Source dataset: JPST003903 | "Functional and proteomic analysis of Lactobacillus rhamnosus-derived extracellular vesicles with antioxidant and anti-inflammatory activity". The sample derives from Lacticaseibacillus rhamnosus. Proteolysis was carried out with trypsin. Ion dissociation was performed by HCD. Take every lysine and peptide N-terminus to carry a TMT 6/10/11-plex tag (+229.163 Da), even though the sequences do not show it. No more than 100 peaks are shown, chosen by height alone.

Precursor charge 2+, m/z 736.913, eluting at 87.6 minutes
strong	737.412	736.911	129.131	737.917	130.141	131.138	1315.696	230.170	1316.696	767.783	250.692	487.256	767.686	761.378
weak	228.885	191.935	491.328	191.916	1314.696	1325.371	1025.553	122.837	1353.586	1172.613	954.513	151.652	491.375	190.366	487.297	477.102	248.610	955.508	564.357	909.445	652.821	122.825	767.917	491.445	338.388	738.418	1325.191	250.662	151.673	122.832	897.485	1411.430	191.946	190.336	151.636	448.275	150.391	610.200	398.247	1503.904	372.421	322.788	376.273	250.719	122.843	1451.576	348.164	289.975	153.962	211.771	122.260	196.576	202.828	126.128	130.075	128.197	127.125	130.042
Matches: {"AFAGGFQ[Deamidated]TSK": "more likely than not, 80%"}
Neutral mass: 1471.811 Da
Peak labels:
* 737.412 = parent++ isotope
* 736.911 = parent++
* 129.131 = tag reporter
* 737.917 = parent++ 2nd isotope
* 130.141 = tag reporter
* 131.138 = tag reporter
* 230.170 = cleaved tag
* 1025.553 = y8
* 1172.613 = y9
* 954.513 = y7
* 564.357 = y3
* 738.418 = parent++ 3rd isotope
* 897.485 = y6
* 448.275 = b2
* 376.273 = y1
* 126.128 = tag reporter
* 127.125 = tag reporter